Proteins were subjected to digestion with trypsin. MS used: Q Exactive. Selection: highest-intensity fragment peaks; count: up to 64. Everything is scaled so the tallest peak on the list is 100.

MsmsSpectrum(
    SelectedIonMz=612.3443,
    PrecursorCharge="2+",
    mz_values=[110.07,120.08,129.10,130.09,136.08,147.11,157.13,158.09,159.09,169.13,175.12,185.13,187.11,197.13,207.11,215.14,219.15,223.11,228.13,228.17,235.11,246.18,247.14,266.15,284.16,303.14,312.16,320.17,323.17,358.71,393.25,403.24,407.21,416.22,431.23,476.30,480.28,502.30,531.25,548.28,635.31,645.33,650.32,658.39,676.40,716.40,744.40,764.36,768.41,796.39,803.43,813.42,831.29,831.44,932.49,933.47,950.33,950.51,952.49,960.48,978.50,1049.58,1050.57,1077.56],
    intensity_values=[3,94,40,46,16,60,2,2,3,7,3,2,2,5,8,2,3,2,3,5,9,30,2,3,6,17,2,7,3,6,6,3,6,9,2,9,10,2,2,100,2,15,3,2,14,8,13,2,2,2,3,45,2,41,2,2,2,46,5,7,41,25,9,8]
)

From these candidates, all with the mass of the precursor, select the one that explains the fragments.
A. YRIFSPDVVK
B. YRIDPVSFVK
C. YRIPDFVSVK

YRIDPVSFVK, listed as B.

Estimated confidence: near certain
Peak assignments:
* 120.08 = imm. F
* 129.10 = y1-H2O+
* 130.09 = y1-NH3+
* 136.08 = imm. Y
* 147.11 = y1+
* 169.13 = internal PV-CO
* 187.11 = internal VS
* 197.13 = internal PV
* 207.11 = internal SF-CO
* 219.15 = internal FV-CO
* 228.17 = y2-H2O+
* 235.11 = internal SF
* 246.18 = y2+
* 247.14 = internal FV
* 266.15 = internal PVS-H2O
* 284.16 = internal PVS
* 303.14 = b2-NH3+
* 320.17 = b2+
* 323.17 = b5++
* 393.25 = y3+
* 407.21 = b7-H2O++
* 416.22 = b7++
* 431.23 = internal PVSF
* 480.28 = y4+
* 531.25 = b4-NH3+
* 548.28 = b4+
* 645.33 = b5+
* 658.39 = y6-H2O+
* 676.40 = y6+
* 744.40 = b6+
* 803.43 = a7+
* 813.42 = b7-H2O+
* 831.44 = b7+
* 950.51 = a8+
* 960.48 = b8-H2O+
* 978.50 = b8+
* 1049.58 = a9+
* 1077.56 = b9+